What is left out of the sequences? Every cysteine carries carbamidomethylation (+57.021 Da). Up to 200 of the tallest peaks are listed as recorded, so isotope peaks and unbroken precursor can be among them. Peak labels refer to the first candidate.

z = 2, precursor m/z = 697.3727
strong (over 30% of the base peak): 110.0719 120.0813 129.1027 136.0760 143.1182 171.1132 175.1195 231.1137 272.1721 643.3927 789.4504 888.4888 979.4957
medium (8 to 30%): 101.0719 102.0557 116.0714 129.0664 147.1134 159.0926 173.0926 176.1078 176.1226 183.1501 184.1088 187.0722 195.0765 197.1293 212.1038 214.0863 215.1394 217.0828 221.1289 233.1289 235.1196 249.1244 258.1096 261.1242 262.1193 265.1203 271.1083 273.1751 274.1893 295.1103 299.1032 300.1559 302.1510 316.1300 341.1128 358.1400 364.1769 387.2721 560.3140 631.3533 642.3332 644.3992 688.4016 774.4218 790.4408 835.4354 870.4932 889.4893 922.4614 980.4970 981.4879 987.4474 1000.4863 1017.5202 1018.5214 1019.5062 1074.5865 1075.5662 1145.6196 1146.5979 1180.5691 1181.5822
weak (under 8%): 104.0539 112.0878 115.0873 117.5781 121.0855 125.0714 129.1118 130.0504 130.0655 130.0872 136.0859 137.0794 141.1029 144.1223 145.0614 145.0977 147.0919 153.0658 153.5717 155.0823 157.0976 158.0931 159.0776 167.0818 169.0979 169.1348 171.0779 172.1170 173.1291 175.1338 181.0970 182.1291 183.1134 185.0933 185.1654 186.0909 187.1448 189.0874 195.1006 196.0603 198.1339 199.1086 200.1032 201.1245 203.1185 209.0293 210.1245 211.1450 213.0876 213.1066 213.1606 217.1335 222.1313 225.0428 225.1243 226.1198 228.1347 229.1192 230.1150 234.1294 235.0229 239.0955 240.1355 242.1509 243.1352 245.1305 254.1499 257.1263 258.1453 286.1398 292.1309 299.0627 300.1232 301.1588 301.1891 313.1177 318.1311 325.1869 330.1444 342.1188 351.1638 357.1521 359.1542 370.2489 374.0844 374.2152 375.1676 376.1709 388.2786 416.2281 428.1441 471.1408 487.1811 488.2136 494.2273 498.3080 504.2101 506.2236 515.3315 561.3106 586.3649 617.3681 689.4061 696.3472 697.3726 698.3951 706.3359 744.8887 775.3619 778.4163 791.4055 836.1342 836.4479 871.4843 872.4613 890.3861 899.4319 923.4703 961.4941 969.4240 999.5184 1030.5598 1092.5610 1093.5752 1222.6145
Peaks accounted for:
- 102.06: imm E
- 112.09: imm R-NH3
- 120.08: imm F
- 121.09: imm F 13C
- 158.09: y1-NH3
- 175.12: y1
- 176.12: y1 13C
- 221.13: a2
- 222.13: a2 13C
- 230.12: internal TAG
- 231.11: b2-H2O
- 249.12: b2
- 258.11: internal AGE
- 274.19: y2
- 286.14: internal GEV
- 302.15: b3-H2O
- 370.25: y3-NH3
- 387.27: y3
- 388.28: y3 13C
- 488.21: b5-H2O
- 498.31: y4-H2O
- 506.22: b5
- 617.37: y5
- 688.40: y6
- 689.41: y6 13C
- 697.37: p^2+
- 789.45: y7
- 871.48: y8-NH3
- 1074.59: y10
- 1145.62: y11
Rank 1: FTAGEVTATEIVR (very high)
Modified residues: none
Precursor mass error: +4.3 ppm
Matched intensity: 22%
Backbone bonds with an ion: 9 of 12
Source protein: Glutamyl-tRNA(Gln) amidotransferase subunit A (gatA, A0A0K2GG32)
Protein positions: 15-27
Neutral mass: 1392.731 Da
Order not fixed by the main ion series: F1-T2, G4-E5, T9-E10
Probable second peptide in the scan: NPYENMGAQLVR, charge 2, m/z 696.34; its peaks: b2 212.10, b3 375.17, b4 504.21, y4 515.33, y6 643.39, y9 1017.52

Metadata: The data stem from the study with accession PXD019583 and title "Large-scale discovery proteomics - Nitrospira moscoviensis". Species: Nitrospira moscoviensis. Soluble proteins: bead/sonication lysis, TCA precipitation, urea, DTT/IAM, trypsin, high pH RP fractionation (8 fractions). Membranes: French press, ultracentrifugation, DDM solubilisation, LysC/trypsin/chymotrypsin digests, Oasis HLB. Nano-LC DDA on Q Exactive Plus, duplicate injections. Experimental condition: strain: M-1; genome: NZ_CP011801.1; material: cells; medium: NOB mineral salts medium with nitrite; setting: membrane bioreactor, steady state; extract: membrane protein fraction (DDM solubilised). The digesting enzyme was trypsin.